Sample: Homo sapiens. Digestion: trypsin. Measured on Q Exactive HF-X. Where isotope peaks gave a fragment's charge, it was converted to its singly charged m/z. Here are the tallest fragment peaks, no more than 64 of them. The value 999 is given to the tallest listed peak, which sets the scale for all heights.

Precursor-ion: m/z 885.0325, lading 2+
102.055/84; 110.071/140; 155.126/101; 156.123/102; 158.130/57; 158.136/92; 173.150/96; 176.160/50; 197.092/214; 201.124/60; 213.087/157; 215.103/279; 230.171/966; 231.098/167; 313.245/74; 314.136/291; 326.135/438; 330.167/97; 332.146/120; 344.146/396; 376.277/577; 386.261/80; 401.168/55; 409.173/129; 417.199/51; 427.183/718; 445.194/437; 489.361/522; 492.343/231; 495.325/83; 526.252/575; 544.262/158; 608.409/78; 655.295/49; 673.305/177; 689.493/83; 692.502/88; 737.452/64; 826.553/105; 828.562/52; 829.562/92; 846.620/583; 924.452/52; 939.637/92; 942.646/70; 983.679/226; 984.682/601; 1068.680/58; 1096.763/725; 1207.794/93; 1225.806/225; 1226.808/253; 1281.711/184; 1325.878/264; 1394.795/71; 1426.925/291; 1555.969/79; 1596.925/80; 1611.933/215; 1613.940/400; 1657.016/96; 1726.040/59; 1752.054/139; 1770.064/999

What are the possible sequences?
(+42.01)-ATETVELHK(+229.16)LK(+229.16)
Certainty: almost certain

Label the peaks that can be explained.
* 102.06 = imm. E
* 110.07 = imm. H
* 197.09 = b2-H2O
* 201.12 = int. TV
* 213.09 = int. TE-H2O
* 215.10 = b2
* 230.17 = cleaved tag
* 231.10 = int. TE
* 314.14 = int. TET-H2O
* 326.14 = b3-H2O
* 330.17 = int. ETV
* 332.15 = int. TET
* 344.15 = b3
* 376.28 = y1
* 417.20 = a4
* 427.18 = b4-H2O
* 445.19 = b4
* 489.36 = y2
* 495.33 = int. HK(+229.16)
* 526.25 = b5-H2O
* 544.26 = b5
* 608.41 = int. LHK(+229.16)
* 655.30 = b6-H2O
* 673.31 = b6
* 737.45 = int. ELHK(+229.16)
* 846.62 = y3
* 983.68 = y4
* 1096.76 = y5
* 1207.79 = y6-H2O
* 1225.81 = y6
* 1226.81 = y6 isotope

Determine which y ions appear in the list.
y1, y2, y3, y4, y5 and y6.

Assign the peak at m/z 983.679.
That peak, m/z 983.679, is y4: the last 4 residues (HKLK), charge 1+.

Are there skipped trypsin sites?
Uncut after K9; total 1.

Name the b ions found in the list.
b2, b3, b4, b5 and b6.